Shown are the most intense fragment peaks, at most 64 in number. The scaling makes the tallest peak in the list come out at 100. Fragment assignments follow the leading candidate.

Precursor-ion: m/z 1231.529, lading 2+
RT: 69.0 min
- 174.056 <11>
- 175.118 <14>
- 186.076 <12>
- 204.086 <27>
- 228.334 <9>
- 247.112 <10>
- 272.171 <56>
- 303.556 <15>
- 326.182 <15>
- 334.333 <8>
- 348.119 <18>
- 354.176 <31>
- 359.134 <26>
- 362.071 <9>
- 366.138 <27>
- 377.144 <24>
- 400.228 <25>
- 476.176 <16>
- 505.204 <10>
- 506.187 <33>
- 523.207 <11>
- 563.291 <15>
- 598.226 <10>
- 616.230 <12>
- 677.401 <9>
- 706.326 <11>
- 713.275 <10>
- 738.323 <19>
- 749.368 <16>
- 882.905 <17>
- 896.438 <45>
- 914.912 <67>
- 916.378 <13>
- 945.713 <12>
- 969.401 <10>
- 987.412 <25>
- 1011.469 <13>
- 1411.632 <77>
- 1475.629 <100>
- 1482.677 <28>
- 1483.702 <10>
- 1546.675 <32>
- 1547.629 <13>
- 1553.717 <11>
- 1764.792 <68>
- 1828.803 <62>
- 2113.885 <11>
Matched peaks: y1 175.118 | y2 272.171 | y3 400.228 | y4 563.291 | y5 749.368 | y6 896.438 | y7 1011.469 | y11 1475.629 | y11^2 738.323 | y12 1546.675 | y16 1828.803 | y16^2 914.912 | b3 377.144 | b4 506.187 | b9 916.378 | b10 987.412 | y11-64 1411.632 | y11-64^2 706.326 | y12-64 1482.677 | y13-64 1553.717 | y16-64^2 882.905 | b3-18 359.134 | b5-18 616.230 | b10-18 969.401 | W[Dioxidation]E internal 348.119 | PGGAA internal 354.176 | W[Dioxidation]EQ internal 476.176
Candidate: GTW[Dioxidation]EQPGGAAPM[Oxidation]GYDFWYQPR (highly likely)
Modifications: dioxidation on W3 and oxidation on M12
Formula: C112H148N28O34S
Bonds covered: 12 of 20
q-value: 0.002
Protein: Methanethiol oxidase (SELENBP1, Q2KJ32)
Protein positions: 175-195
Protein's organism: Bos taurus

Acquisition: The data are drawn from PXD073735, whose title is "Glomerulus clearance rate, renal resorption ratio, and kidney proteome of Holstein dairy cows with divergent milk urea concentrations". The sample comes from Bos taurus. Sample details: strain: German Holstein; material: kidney cortex and medulla; medium: total mixed ration, 15% crude protein. enzyme=trypsin. The spectra were recorded on Q Exactive HF.